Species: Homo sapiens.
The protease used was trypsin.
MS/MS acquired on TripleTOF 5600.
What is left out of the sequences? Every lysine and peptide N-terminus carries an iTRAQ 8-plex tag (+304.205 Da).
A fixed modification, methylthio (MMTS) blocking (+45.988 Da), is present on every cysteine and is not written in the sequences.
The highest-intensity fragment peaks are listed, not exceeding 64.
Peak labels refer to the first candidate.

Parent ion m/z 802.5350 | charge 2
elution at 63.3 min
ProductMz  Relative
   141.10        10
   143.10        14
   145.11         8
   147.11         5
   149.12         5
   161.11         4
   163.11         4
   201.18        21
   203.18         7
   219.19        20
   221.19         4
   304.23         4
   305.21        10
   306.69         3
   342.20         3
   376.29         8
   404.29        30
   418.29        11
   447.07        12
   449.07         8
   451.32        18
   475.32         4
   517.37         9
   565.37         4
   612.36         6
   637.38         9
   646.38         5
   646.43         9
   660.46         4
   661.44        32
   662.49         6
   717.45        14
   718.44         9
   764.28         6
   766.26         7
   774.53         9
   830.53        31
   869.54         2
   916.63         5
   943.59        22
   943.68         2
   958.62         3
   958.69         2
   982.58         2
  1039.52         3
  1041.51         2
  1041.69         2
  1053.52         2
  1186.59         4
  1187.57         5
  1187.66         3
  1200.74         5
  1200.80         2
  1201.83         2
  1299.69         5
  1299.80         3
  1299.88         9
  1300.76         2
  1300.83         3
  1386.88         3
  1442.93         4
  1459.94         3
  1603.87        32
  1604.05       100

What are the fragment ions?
{"451.32": "y1+", "661.44": "y3+", "774.53": "y4+", "1200.80": "y8+", "404.29": "b1+", "517.37": "b2+", "717.45": "b4+", "830.53": "b5+", "376.29": "a1+", "305.21": "intact tag"}

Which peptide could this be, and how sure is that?
VLEALLPLK (confidence 99%)